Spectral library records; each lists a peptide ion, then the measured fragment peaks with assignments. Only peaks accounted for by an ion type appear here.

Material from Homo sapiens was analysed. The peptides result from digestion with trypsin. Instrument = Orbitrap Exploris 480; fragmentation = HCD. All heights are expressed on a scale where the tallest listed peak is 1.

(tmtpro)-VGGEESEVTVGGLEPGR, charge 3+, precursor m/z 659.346
685.361; 1.00 y7,
992.483; 0.57 b7,
885.476; 0.47 y9,
776.409; 0.46 b5,
329.193; 0.42 y3,
647.367; 0.41 b4,
784.429; 0.32 y8,
845.430; 0.24 b6-H2O,
863.441; 0.24 b6,
628.340; 0.24 y6,
312.166; 0.21 y3-NH3,
404.282; 0.19 b1,
199.071; 0.18 int(ES-H2O),
173.128; 0.15 int(VT-CO),
175.119; 0.15 y1,
1174.588; 0.14 b9-H2O,
518.325; 0.13 b3,
217.081; 0.11 int(ES),
984.545; 0.11 y10,
201.123; 0.10 int(VT),
974.473; 0.10 b7-H2O,
458.235; 0.08 y4,
183.112; 0.08 int(VT-H2O),
461.303; 0.08 b2,
305.214; 0.08 tag ion,
964.488; 0.07 a7,
571.318; 0.06 y5,
1091.555; 0.06 b8,
748.413; 0.06 a5,
619.372; 0.04 a4,
158.092; 0.03 y1-NH3,
244.092; 0.03 int(GGE),
215.113; 0.03 y2-NH3,
835.441; 0.03 a6,
189.086; 0.03 int(ES-CO),
376.287; 0.03 a1
How sure: 99%

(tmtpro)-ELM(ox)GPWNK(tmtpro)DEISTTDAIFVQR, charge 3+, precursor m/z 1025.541
733.434; 1.00 y6,
1004.207; 0.98 prec-CH4SO^3,
175.119; 0.83 y1,
305.214; 0.52 tag ion,
120.081; 0.50 imm. F,
434.256; 0.35 b1,
1137.585; 0.30 y10,
547.341; 0.27 b2,
1379.718; 0.24 y12,
549.314; 0.23 y4,
1191.124; 0.22 y18^2,
1494.742; 0.22 y13,
1050.558; 0.22 y9,
949.508; 0.22 y8,
630.375; 0.15 b3-CH4SO,
964.028; 0.13 y14^2,
912.971; 0.13 b10^2,
406.262; 0.13 a1,
970.529; 0.12 b6-CH4SO,
158.092; 0.12 y1-NH3
How sure: 99%

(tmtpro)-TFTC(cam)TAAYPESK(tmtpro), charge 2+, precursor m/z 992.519
764.445; 1.00 y4,
1057.528; 0.43 b7,
1221.594; 0.29 b8 13C,
986.491; 0.29 b6,
1220.592; 0.25 b8,
406.261; 0.21 b1,
538.351; 0.21 y2,
927.509; 0.19 y5,
915.453; 0.16 b5,
451.319; 0.16 y1,
305.213; 0.13 tag ion,
654.378; 0.13 b3,
553.329; 0.13 b2,
998.546; 0.13 y6,
1193.598; 0.10 a8 13C,
814.407; 0.09 b4,
1192.596; 0.08 a8,
1069.580; 0.07 y7,
958.494; 0.05 a6,
136.075; 0.05 imm. Y,
887.458; 0.04 a5,
786.408; 0.04 a4,
968.477; 0.04 b6-H2O,
1029.533; 0.04 a7,
378.266; 0.03 a1,
1170.625; 0.03 y8,
897.445; 0.03 b5-H2O,
667.391; 0.03 y3,
626.379; 0.03 a3,
525.334; 0.03 a2,
746.436; 0.03 y4-H2O
How sure: 99%

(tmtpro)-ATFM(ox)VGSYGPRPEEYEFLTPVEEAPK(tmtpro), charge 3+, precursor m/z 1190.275
548.371; 1.00 y2,
1168.942; 0.44 prec-CH4SO^3,
1073.614; 0.28 y7,
619.409; 0.27 y3,
1216.605; 0.23 b9-H2O,
305.214; 0.18 tag ion,
376.251; 0.18 b1,
877.493; 0.17 y5,
451.319; 0.16 y1,
1198.083; 0.16 b18^2,
596.372; 0.13 a3,
1248.605; 0.12 b19^2,
1141.541; 0.10 b17^2,
748.451; 0.09 y4,
169.133; 0.09 int(PV-CO),
477.299; 0.08 b2,
120.081; 0.08 imm. F,
1239.599; 0.07 b19-H2O^2,
624.363; 0.07 b3,
1068.006; 0.07 b16^2,
921.953; 0.06 b14^2,
326.171; 0.06 int(PVE),
136.076; 0.05 imm. Y,
1475.714; 0.05 b23^2,
197.128; 0.05 int(PV),
1511.227; 0.05 b24^2,
1184.606; 0.05 prec-NH3^3,
1287.748; 0.05 y9,
455.212; 0.04 int(PVEE),
1174.656; 0.04 y8,
526.250; 0.04 int(PVEEA)
How sure: 99%